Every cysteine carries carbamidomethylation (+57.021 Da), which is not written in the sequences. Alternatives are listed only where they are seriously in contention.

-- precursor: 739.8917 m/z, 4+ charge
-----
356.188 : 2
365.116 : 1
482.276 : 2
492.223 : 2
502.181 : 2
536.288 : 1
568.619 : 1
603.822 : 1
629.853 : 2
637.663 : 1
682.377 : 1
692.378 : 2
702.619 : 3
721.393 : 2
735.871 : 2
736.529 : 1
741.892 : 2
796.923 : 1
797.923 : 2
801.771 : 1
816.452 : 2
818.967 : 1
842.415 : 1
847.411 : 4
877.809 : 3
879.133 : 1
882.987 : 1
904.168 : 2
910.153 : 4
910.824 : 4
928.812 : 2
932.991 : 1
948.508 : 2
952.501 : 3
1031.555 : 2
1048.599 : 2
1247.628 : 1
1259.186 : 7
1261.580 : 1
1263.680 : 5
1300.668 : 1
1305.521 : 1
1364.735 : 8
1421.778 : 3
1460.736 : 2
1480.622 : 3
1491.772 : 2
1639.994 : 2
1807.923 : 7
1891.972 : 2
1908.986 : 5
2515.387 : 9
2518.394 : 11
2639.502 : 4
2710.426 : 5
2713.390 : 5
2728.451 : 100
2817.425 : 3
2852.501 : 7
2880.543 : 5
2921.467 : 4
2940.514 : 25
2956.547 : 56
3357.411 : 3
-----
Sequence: NNPDLRPIKTNTTEVGLEMQFLNRR
Estimated confidence: 90%
Could also be: none
Mods: none
Calculated mass: 2955.5349 Da
Error: +1.0 ppm
Matched intensity: 60%
Backbone bonds with an ion: 11 of 24
Protein's organism: Flavobacterium johnsoniae
Measured neutral mass: 2955.538 Da
Ions assigned: 482.28: int PDLR, 603.82: y9²⁺, 796.92: y13²⁺, 797.92: b14²⁺, 801.77: y20³⁺, 816.45: y6-NH3, 877.81: y22³⁺, 910.15: y23³⁺, 1031.56: b9-NH3, 1048.60: b9, 1247.63: b22-H2O²⁺, 1263.68: b11, 1364.74: b12, 1421.78: y24²⁺, 1491.77: y12, 1807.92: y15, 1908.99: y16, 2710.43: y23-H2O, 2728.45: y23, 2956.55: precursor

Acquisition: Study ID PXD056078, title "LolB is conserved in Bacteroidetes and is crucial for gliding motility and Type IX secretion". The sample was sourced from Flavobacterium johnsoniae. The digest was prepared with trypsin. MS used: timsTOF Pro.